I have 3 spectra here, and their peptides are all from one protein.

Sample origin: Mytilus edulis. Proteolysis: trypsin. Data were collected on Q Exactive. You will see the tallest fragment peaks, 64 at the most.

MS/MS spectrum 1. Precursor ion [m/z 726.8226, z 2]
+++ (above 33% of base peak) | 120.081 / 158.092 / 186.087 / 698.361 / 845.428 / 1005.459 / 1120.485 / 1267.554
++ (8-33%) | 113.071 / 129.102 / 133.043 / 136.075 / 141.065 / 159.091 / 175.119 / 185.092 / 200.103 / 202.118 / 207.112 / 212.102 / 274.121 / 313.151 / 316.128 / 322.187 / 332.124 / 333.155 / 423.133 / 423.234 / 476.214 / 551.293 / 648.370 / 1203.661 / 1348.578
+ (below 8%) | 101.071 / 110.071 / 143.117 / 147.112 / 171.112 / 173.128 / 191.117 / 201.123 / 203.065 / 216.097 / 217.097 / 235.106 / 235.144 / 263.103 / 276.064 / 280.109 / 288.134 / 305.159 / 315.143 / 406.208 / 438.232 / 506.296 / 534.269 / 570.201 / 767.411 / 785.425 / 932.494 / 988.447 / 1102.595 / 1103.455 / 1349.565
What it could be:
- NAFDC(+57.02)FFQTFR | 0.99
Peak labels: y8 = 1120.485 | imm. F = 120.081 | a2 = 158.092 | y7 = 1005.459 | y9 = 1267.554 | y5 = 698.361 | y6 = 845.428 | b2 = 186.087 | y4 = 551.293 | y3 = 423.234 | y1 = 175.119 | b3 = 333.155 | internal-FDC(+57.02) = 423.133 | y2 = 322.187 | b3-NH3 = 316.128 | imm. C(cam) = 133.043 | internal-DC(+57.02) = 276.064 | b3-H2O = 315.143 | y4-NH3 = 534.269 | internal-FD = 263.103 | internal-FD-CO = 235.106 | imm. Q = 101.071 | a3 = 305.159 | y3-NH3 = 406.208 | y8-NH3 = 1103.455 | internal-FDC(+57.02)F = 570.201

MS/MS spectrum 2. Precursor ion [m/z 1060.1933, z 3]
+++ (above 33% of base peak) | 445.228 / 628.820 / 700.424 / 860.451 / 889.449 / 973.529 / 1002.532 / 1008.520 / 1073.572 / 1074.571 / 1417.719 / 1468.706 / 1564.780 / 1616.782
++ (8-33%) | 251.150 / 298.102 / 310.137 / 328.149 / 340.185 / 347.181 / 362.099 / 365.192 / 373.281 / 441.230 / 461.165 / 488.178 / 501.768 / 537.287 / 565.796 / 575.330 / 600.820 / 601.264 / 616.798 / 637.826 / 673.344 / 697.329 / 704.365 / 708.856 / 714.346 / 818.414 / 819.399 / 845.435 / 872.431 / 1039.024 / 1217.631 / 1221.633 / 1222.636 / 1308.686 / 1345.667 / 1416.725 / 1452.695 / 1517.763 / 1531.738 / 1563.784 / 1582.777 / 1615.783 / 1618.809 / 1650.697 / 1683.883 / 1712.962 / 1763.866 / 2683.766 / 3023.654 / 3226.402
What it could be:
- HLNPLENALAGSGAAFFC(+57.02)SFTLC(+57.02)PTELIK | 0.99
Peak labels: y7 = 860.451 | y6 = 700.424 | y9 = 1074.571 | b8 = 889.449 | b10 = 1073.572 | b9 = 1002.532 | b8++ = 445.228 | y8 = 973.529 | y12 = 1468.706 | b15 iso1 = 1417.719 | y13 iso1 = 1616.782 | b13-H2O++ = 628.820 | b16 iso1 = 1564.780 | b6 = 704.365 | y11 = 1308.686 | b10++ = 537.287 | y13 = 1615.783 | internal-PTEL = 441.230 | b15 = 1416.725 | internal-PTE = 328.149 | b15++ = 708.856 | b7 = 818.414 | b16 = 1563.784 | b11++ = 565.796 | b14++ = 673.344 | y10 = 1221.633 | b14 = 1345.667 | b5 = 575.330 | b3-H2O = 347.181 | internal-PTE-H2O = 310.137 | b3 = 365.192 | b9++ = 501.768 | b12 = 1217.631 | b2 = 251.150 | y3 = 373.281 | b8-NH3 = 872.431 | b13++ = 637.826 | internal-PLE = 340.185 | internal-C(+57.02)PTE = 488.178

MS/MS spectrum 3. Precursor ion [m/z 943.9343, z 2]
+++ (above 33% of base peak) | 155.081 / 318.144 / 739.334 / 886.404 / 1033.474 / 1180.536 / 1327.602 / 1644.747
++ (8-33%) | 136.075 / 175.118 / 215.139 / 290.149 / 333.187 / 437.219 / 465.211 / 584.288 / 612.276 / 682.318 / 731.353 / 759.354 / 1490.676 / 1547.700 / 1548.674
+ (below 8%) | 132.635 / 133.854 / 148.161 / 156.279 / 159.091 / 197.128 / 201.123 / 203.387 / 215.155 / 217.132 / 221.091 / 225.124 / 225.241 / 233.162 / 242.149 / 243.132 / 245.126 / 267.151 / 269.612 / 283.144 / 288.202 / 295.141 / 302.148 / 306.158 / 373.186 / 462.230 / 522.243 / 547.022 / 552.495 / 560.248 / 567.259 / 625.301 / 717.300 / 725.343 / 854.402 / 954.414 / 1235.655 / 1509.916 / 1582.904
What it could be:
- EIPGYFFFFGGYEASR | 0.90
Peak labels: y10 = 1180.536 | y9 = 1033.474 | y8 = 886.404 | y7 = 739.334 | y11 = 1327.602 | internal-PGY = 318.144 | y14 = 1644.747 | internal-PG = 155.081 | imm. Y = 136.075 | y13 = 1547.700 | internal-PGYF = 465.211 | a2 = 215.139 | y12 = 1490.676 | internal-PGYFF = 612.276 | y6 = 682.318 | y3 = 333.187 | y1 = 175.118 | internal-PGYFFF = 759.354 | internal-FF = 295.141 | y2-NH3 = 245.126 | b2 = 243.132 | b7 = 854.402 | y5 = 625.301 | y4 = 462.230 | internal-GY = 221.091 | internal-FF-CO = 267.151 | b2-H2O = 225.124

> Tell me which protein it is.
SLC25A2_15 (MEDL_43792, A0A8S3TBP2).

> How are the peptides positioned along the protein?
NAFDCFFQTFR (75-85), HLNPLENALAGSGAAFFCSFTLCPTELIK (132-160), EIPGYFFFFGGYEASR (213-228).

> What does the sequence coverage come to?
Covered residues: 56/337 (17%).